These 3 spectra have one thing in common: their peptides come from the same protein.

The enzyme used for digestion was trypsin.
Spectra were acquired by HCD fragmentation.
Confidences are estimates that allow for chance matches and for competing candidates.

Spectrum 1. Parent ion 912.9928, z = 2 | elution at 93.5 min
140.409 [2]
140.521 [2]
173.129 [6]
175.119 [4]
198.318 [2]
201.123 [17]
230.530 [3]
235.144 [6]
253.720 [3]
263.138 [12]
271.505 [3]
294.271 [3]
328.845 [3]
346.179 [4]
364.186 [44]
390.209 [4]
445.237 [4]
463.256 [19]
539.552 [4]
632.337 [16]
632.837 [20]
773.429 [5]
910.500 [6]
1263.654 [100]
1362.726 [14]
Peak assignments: [(175.119, "y(1)+"), (773.429, "y(6)+"), (1263.654, "y(10)+"), (632.337, "y(10)++"), (1362.726, "y(11)+"), (201.123, "b(2)+"), (364.186, "b(3)+"), (463.256, "b(4)+"), (346.179, "b(3)-H2O+"), (173.129, "a(2)+"), (235.144, "internal-VY-CO"), (263.138, "internal-VY"), (632.837, "y(10)++ iso1")]
Call: TVYVVPQQHAWIVER (prob. 99%)

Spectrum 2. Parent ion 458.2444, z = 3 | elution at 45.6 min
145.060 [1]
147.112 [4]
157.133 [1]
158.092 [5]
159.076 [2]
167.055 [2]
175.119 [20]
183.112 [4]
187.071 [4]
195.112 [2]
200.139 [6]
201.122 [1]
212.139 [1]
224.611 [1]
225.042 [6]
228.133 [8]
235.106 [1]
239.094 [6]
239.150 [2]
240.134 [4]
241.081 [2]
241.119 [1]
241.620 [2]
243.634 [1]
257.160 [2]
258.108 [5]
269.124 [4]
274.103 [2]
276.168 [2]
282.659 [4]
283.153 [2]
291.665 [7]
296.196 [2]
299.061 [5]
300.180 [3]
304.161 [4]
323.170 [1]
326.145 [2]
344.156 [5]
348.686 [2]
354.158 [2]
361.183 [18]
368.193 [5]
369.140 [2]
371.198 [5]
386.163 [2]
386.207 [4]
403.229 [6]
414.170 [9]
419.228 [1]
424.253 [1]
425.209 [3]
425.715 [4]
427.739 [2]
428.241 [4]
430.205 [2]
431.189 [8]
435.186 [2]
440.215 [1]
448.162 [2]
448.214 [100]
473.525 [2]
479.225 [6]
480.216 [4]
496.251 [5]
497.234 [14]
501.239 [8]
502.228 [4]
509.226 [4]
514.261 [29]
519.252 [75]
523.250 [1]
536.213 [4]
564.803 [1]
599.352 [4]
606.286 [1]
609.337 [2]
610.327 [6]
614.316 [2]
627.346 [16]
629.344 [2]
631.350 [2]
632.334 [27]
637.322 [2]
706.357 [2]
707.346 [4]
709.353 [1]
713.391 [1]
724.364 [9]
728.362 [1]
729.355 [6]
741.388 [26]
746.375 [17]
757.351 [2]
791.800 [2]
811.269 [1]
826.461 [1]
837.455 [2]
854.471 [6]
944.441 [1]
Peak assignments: [(175.119, "y(1)+"), (304.161, "y(2)+"), (361.183, "y(3)+"), (448.214, "y(4)+"), (224.611, "y(4)++"), (519.252, "y(5)+"), (632.334, "y(6)+"), (746.375, "y(7)+"), (257.160, "b(2)+"), (386.207, "b(3)+"), (514.261, "b(4)+"), (627.346, "b(5)+"), (741.388, "b(6)+"), (371.198, "b(6)++"), (854.471, "b(7)+"), (427.739, "b(7)++"), (158.092, "y(1)-NH3+"), (344.156, "y(3)-NH3+"), (430.205, "y(4)-H2O+"), (431.189, "y(4)-NH3+"), (501.239, "y(5)-H2O+"), (502.228, "y(5)-NH3+"), (728.362, "y(7)-H2O+"), (729.355, "y(7)-NH3+"), (239.150, "b(2)-H2O+"), (240.134, "b(2)-NH3+"), (368.193, "b(3)-H2O+"), (496.251, "b(4)-H2O+"), (497.234, "b(4)-NH3+"), (609.337, "b(5)-H2O+"), (724.364, "b(6)-NH3+"), (419.228, "b(7)-NH3++"), (599.352, "a(5)+"), (713.391, "a(6)+"), (145.060, "internal-SG"), (159.076, "internal-AS"), (187.071, "internal-GE"), (200.139, "internal-IN-CO"), (228.133, "internal-IN"), (258.108, "internal-QE"), (274.103, "internal-SGE"), (386.163, "internal-QEQ")]
Call: KQEQINLASGER (prob. 99%)

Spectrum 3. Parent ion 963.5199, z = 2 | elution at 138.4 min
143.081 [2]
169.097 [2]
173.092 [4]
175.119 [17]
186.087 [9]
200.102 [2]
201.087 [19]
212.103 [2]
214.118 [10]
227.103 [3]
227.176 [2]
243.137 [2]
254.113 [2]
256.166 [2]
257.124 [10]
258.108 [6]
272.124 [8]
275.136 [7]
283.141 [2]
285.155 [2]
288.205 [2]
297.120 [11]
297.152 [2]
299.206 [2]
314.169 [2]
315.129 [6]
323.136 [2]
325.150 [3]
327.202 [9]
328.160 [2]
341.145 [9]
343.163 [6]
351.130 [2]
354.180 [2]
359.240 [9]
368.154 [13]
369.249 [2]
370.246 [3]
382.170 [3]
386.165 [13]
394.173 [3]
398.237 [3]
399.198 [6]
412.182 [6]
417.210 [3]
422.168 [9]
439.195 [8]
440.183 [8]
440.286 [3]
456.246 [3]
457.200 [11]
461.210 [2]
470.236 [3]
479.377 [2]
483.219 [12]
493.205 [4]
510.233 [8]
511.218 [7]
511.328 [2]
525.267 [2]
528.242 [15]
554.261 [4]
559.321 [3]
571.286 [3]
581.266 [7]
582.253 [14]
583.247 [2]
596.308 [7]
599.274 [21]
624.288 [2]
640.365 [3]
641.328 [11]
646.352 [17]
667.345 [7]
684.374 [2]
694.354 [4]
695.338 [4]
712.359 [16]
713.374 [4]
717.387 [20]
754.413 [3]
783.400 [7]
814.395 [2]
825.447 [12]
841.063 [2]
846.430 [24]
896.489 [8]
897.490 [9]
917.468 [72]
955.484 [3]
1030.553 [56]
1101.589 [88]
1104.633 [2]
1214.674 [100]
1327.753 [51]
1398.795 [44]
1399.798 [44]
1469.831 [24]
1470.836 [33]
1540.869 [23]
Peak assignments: [(175.119, "y(1)+"), (288.205, "y(2)+"), (359.240, "y(3)+"), (559.321, "y(5)+"), (646.352, "y(6)+"), (717.387, "y(7)+"), (846.430, "y(8)+"), (917.468, "y(9)+"), (1030.553, "y(10)+"), (1101.589, "y(11)+"), (1214.674, "y(12)+"), (1327.753, "y(13)+"), (1398.795, "y(14)+"), (1469.831, "y(15)+"), (1540.869, "y(16)+"), (201.087, "b(2)+"), (258.108, "b(3)+"), (386.165, "b(4)+"), (457.200, "b(5)+"), (528.242, "b(6)+"), (599.274, "b(7)+"), (712.359, "b(8)+"), (825.447, "b(9)+"), (896.489, "b(10)+"), (368.154, "b(4)-H2O+"), (439.195, "b(5)-H2O+"), (510.233, "b(6)-H2O+"), (511.218, "b(6)-NH3+"), (581.266, "b(7)-H2O+"), (582.253, "b(7)-NH3+"), (694.354, "b(8)-H2O+"), (695.338, "b(8)-NH3+"), (173.092, "a(2)+"), (571.286, "a(7)+"), (143.081, "internal-AA"), (186.087, "internal-GQ"), (200.102, "internal-QA"), (214.118, "internal-AAA"), (227.176, "internal-IL"), (254.113, "internal-AEA-H2O"), (256.166, "internal-AAI"), (257.124, "internal-GQA"), (272.124, "internal-AEA"), (297.120, "internal-EGQ-H2O"), (314.169, "internal-IAE"), (315.129, "internal-EGQ"), (327.202, "internal-AAAI"), (328.160, "internal-GQAA"), (369.249, "internal-AAIL"), (1399.798, "y(14)+ iso1"), (1470.836, "y(15)+ iso1")]
Call: AEGQAAAILAIAEASAEALR (prob. 99%)

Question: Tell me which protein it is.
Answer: Putative membrane protein with protease subunit (Bd2675, Q6MJU3, Bdellovibrio bacteriovorus).

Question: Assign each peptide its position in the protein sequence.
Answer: TVYVVPQQHAWIVER (24-38), KQEQINLASGER (198-209), AEGQAAAILAIAEASAEALR (227-246).

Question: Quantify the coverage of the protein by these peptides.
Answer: 15% coverage, from 47 of 307 residues.